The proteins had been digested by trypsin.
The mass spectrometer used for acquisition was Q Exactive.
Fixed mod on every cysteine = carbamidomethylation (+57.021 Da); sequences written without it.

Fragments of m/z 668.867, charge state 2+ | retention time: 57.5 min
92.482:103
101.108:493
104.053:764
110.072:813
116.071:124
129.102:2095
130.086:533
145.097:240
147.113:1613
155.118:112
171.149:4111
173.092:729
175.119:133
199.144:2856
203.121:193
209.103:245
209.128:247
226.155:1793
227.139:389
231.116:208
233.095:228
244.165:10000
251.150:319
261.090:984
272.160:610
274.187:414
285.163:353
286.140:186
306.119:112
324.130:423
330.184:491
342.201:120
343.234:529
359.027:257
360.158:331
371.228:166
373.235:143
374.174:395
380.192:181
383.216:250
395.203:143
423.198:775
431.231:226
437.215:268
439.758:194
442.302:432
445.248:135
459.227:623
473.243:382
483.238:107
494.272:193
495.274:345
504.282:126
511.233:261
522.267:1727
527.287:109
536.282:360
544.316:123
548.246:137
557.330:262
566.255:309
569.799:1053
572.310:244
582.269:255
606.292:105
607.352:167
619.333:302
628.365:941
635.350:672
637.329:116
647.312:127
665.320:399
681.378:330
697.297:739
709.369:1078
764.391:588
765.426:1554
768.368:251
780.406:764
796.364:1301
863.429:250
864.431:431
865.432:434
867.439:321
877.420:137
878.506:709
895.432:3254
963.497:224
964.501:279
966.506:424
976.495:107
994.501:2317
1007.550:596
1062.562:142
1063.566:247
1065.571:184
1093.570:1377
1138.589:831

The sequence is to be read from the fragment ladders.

Precursor at m/z 668.867 and 2+, hence neutral mass 1335.719 Da.

y ladder, read from the C-terminal end, beginning with water plus a proton (19.018):
y1 147.113: +128.095 = K
y2 244.165: +97.052 = P
y3 343.234: +99.069 = V
y4 442.302: +99.068 = V
y5 557.330: +115.028 = D
y6 628.365: +71.035 = A
y7 765.426: +137.061 = H
y8 878.506: +113.080 = L/I
y9 1007.550: +129.044 = E
y10 1138.589: +131.039 = M
Between the last y ion and the whole peptide (MH+): 198.14 = a mass that would fit V + V

Take a proton (1.007) as the start and read the b series from the N-terminus:
b2 199.144: +198.137 = a mass that would fit V + V
b3 330.184: +131.040 = M
b4 459.227: +129.043 = E
b5 572.310: +113.083 = L/I
b6 709.369: +137.059 = H
b7 780.406: +71.037 = A
b8 895.432: +115.026 = D
b9 994.501: +99.069 = V
b10 1093.570: +99.069 = V
From: last b ion; to: whole peptide (MH+ - H2O); difference: 225.15 = a gap (could be K + P, in either order)

Together the steps give <gap 198.137>MELHADVVPK, with each open stretch written as its mass. Any L could be I.

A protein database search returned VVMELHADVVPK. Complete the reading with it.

198.137: VV, 198.137 by calculation
Its calculated mass is 1335.722 Da, and the precursor gives 1335.719.

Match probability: 99%
Marked peaks:
- 101.108: imm(K)
- 104.053: imm(M)
- 110.072: imm(H)
- 129.102: y1-H2O
- 130.086: y1-NH3
- 147.113: y1
- 171.149: a2
- 199.144: b2
- 203.121: int(VM-CO)
- 209.103: int(HA)
- 226.155: y2-H2O
- 227.139: y2-NH3
- 231.116: int(VM)
- 233.095: int(ME-CO)
- 244.165: y2
- 251.150: int(LH)
- 261.090: int(ME)
- 286.140: int(ADV)
- 324.130: int(HAD)
- 330.184: b3
- 343.234: y3
- 360.158: int(VME)
- 374.174: int(MEL)
- 380.192: int(ELH)
- 383.216: y7(2+)
- 423.198: int(HADV)
- 431.231: a4
- 437.215: int(LHAD)
- 439.758: y8(2+)
- 442.302: y4
- 459.227: b4
- 473.243: int(VMEL)
- 495.274: y9-H2O(2+)
- 504.282: y9(2+)
- 511.233: int(MELH)
- 544.316: a5
- 557.330: y5
- 569.799: y10(2+)
- 572.310: b5
- 619.333: y11(2+)
- 628.365: y6
- 681.378: a6
- 709.369: b6
- 765.426: y7
- 780.406: b7
- 867.439: a8
- 877.420: b8-H2O
- 878.506: y8
- 895.432: b8
- 966.506: a9
- 976.495: b9-H2O
- 994.501: b9
- 1007.550: y9
- 1065.571: a10
- 1093.570: b10
- 1138.589: y10